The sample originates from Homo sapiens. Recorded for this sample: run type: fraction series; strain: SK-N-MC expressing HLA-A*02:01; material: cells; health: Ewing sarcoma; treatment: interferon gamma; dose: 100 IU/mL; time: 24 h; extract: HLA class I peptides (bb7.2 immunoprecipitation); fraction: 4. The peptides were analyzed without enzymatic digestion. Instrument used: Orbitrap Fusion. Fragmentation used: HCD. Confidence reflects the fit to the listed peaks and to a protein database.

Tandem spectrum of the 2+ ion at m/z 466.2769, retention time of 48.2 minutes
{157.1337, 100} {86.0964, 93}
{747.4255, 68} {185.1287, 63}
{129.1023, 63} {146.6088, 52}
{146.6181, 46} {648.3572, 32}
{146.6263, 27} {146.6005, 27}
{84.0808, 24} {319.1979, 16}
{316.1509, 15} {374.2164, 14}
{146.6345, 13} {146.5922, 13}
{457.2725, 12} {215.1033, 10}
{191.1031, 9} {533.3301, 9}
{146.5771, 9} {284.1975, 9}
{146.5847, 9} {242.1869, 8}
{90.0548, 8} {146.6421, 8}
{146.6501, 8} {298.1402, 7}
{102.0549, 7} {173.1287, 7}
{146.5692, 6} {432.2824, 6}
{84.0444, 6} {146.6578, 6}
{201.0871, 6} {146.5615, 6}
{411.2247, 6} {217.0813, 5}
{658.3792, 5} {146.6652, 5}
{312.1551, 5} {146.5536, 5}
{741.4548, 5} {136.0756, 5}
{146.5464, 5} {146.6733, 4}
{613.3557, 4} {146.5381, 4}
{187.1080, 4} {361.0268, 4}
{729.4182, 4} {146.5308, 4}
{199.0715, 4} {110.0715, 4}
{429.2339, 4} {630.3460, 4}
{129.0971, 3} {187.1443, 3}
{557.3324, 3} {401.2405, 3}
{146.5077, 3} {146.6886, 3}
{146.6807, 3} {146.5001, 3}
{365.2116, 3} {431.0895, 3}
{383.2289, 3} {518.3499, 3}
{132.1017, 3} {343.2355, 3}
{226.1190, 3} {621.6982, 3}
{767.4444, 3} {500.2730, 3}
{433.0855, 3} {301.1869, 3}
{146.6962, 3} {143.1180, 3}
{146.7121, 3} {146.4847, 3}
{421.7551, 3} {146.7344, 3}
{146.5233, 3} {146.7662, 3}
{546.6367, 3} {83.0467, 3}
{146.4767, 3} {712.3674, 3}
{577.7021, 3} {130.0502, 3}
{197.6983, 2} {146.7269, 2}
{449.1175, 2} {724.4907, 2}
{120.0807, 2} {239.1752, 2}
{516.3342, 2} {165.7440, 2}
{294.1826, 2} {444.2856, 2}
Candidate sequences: {"AIVDTLKTA": 0.99}
Molecular formula: C41H74N10O14
Share of listed intensity explained: 54%
Backbone bonds with an ion: 7 of 8
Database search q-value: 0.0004
Observed mass: 930.539 Da
Peak labels: imm. K-NH3 (84.0808), imm. L/I (86.0964), y1 (90.0548), a2 (157.1337), b2 (185.1287), int. VD-CO (187.1080), y2 (191.1031), int. DT-H2O (199.0715), int. VD (215.1033), int. DT (217.0813), int. LK (242.1869), b3 (284.1975), int. VDT-H2O (298.1402), y3-H2O (301.1869), int. VDT (316.1509), y3 (319.1979), int. TLK (343.2355), y7-H2O^2 (365.2116), y7^2 (374.2164), b8^2 (421.7551), int. IVDT (429.2339), y4 (432.2824), int. TLKT (444.2856), parent-H2O^2 (457.2725), b5 (500.2730), y5 (533.3301), b6 (613.3557), y6-H2O (630.3460), y6 (648.3572), y7-H2O (729.4182), b7 (741.4548), y7 (747.4255)